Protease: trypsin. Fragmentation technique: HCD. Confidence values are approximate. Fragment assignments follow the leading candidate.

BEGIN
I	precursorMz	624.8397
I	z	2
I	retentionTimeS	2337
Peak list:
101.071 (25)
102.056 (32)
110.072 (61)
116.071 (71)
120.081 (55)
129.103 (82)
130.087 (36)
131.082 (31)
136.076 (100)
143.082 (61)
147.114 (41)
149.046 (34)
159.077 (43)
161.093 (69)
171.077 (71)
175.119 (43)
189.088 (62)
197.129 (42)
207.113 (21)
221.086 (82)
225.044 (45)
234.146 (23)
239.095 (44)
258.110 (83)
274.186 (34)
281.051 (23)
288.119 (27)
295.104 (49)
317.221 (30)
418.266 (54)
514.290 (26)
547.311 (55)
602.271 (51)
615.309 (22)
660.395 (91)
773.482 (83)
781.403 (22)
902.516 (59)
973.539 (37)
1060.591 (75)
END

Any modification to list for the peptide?
No, none.

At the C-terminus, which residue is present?
Lysine, i.e. K.

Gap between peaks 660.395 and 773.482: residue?
Spacing 113.087 -> leucine or isoleucine (L/I), residue mass 113.084.

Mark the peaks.
y1 at 147.114, y3 at 317.221, y4 at 418.266, y5 at 547.311, y6 at 660.395, y7 at 773.482, y8 at 902.516, y10 at 1060.591, b2 at 189.088, y1-H2O at 129.103, y1-NH3 at 130.087, b2-H2O at 171.077, b3-H2O at 258.110, a2 at 161.093, int. SA-CO at 131.082, int. SA at 159.077, int. SAE at 288.119, E immonium at 102.056

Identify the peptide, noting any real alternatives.
STSAEILETGIK, very strong

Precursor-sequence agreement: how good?
m/z (calc) = 624.8377; error = +3.2 ppm.

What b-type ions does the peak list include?
b2.

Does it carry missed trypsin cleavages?
Missed cleavages: none.